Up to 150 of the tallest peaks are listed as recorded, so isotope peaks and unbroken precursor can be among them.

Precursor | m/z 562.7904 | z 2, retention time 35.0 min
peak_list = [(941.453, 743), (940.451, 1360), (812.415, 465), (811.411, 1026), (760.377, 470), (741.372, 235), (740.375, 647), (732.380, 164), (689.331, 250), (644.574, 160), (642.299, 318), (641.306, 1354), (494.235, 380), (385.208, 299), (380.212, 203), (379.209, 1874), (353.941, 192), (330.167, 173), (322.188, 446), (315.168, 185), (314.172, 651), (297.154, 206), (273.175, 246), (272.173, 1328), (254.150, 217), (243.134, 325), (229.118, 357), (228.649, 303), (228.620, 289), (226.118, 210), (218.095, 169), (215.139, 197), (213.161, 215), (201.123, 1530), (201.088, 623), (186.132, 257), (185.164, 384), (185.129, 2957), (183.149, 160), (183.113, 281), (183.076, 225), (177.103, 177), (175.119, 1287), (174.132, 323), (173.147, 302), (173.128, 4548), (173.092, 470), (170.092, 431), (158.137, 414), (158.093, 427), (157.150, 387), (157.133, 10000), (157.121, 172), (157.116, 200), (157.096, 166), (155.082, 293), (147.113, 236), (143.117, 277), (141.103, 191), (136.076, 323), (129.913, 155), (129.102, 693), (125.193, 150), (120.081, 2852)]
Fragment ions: y1 +R at 175.12; y2 +F at 322.19; y3 +G at 379.21; y4 +D at 494.24; y5 +F at 641.31; y6 +V at 740.38; y7 +A at 811.41; y8 +E at 940.45; b2 +AI at 185.13; b3 +E at 314.17; b4 +A at 385.21; y1-NH3 at 158.09; a2 at 157.13; int EA-CO at 173.09; int EA-H2O at 183.08; int EA at 201.09; int IE-CO at 215.14; int IE at 243.13; imm(F) at 120.08; a2 iso1 at 158.14; b2 iso1 at 186.13; y3 iso1 at 380.21; y7 iso1 at 812.42; y8 iso1 at 941.45
Best candidate: AIEAVFDGFR
How sure: 0.99
Mods: none; Calculated mass: 1123.5662 Da; Error: +0.0 ppm; Bonds covered: 8 of 9; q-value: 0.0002; Order not fixed by the main ion series: A1-I2

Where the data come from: Enzyme used for proteolysis: trypsin. For these measurements the instrument was Q Exactive HF and fragmentation was done by HCD.